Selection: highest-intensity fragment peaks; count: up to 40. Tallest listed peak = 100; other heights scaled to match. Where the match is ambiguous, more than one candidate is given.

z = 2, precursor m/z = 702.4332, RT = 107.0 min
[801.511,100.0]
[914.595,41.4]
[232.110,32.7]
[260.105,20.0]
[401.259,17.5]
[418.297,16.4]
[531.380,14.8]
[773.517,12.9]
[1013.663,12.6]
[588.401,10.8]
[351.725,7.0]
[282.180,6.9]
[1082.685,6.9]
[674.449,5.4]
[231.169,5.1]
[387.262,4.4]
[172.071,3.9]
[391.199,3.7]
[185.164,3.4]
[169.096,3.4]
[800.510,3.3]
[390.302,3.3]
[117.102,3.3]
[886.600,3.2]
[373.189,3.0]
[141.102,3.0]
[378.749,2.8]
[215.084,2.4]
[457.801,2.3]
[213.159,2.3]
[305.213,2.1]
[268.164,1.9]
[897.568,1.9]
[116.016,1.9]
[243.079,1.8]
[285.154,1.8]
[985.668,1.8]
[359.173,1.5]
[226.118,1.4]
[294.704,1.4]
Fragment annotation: 172.071 int. GN; 213.159 y2-H2O; 231.169 y2; 232.110 int. VC(+57.02)-CO; 260.105 int. VC(+57.02); 285.154 int. LGN; 305.213 tag ion; 359.173 int. VC(+57.02)V; 373.189 y3-H2O; 390.302 a1; 391.199 y3; 418.297 b1; 531.380 b2; 588.401 b3; 773.517 a5; 801.511 b5; 886.600 a6; 897.568 b6-NH3; 914.595 b6; 985.668 a7; 1013.663 b7
Sequences that fit: {"(+304.21)-LLGNVLVC(+57.02)VL": "near certain"}
Mods: a TMTpro tag on the N-terminus and carbamidomethylation on C8; Monoisotopic mass: 1402.8542 Da; Explained intensity: 79%; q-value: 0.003; Peptide ends: one end was not made by the enzyme

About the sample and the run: The sample derives from Homo sapiens. Digest: trypsin. Mass spectrometer Orbitrap Exploris 480, fragmentation HCD.